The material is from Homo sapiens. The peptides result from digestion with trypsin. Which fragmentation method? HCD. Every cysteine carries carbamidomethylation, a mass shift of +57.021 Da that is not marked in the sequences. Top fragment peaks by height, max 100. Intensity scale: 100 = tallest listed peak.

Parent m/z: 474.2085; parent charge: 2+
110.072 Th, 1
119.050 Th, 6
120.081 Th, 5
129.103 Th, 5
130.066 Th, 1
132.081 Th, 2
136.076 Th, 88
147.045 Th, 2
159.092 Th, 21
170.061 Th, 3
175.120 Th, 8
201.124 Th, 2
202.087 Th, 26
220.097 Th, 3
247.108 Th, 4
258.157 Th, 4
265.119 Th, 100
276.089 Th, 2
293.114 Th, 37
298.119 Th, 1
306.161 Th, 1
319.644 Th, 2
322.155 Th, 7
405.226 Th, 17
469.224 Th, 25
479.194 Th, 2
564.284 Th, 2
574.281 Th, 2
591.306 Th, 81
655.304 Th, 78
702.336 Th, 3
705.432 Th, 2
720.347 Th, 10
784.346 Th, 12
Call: YEWFM(ox)R (0.99)
Modifications: oxidation on M5 | Precursor error: +1.8 ppm | Share of listed intensity explained: 88% | Backbone bonds with an ion: 5 of 5 | Observed mass: 946.402 Da | Order taken from the database: none
Peak annotations: 120.081 (imm F), 136.076 (imm Y), 159.092 (imm W), 175.120 (y1), 258.157 (y2-64), 265.119 (a2), 293.114 (b2), 319.644 (y4-17^2), 322.155 (y2), 405.226 (y3-64), 469.224 (y3), 479.194 (b3), 591.306 (y4-64), 655.304 (y4), 720.347 (y5-64), 784.346 (y5)